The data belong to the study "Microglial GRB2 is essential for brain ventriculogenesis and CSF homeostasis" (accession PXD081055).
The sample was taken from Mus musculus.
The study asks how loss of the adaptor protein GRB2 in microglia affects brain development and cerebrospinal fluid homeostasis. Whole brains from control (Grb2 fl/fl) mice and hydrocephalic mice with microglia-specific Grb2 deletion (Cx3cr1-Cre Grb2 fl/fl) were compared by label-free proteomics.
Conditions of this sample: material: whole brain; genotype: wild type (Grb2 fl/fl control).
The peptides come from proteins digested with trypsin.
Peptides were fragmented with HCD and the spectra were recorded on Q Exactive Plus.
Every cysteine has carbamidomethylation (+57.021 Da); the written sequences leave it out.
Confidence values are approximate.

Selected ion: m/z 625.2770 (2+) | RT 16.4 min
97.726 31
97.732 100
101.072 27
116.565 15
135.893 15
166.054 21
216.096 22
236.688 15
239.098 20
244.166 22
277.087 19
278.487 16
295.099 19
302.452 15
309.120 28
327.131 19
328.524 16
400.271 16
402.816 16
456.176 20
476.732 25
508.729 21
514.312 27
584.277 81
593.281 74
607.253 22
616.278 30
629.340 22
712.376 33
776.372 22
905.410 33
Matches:
- ESQEM(+15.99)DNRPK | 99%
PTMs: oxidation on M5 | Calculated mass: 1248.5405 Da | Mass error: -0.8 ppm | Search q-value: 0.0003 | Species: Mus musculus | Measured neutral mass: 1248.539 Da | Residues the ladder does not order: E1-Q3, P9-K10
Fragment matches:
ion	m/z
y(2)	244.17
y(3)	400.27
y(4)	514.31
y(5)	629.34
y(6)	776.37
y(7)	905.41
y(6)-CH4SO	712.38
y(8)-NH3²⁺	508.73
b(3)-H2O	327.13
b(4)-H2O	456.18
prec-CH4SO²⁺	593.28
prec-H2O²⁺	616.28
imm. Q	101.07